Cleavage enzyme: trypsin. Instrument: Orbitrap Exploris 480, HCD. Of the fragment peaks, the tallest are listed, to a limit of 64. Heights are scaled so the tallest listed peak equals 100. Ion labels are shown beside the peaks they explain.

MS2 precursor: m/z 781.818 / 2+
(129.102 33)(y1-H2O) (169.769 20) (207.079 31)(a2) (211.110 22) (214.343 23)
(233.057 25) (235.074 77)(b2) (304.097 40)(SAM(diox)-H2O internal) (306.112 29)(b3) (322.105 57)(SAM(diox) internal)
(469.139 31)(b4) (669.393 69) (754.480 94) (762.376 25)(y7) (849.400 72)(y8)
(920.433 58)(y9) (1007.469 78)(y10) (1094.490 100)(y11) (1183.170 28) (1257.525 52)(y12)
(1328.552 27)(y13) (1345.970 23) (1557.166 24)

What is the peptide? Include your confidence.
1) M(ox)SAM(diox)SSASDNASDLK [fairly high, 90%]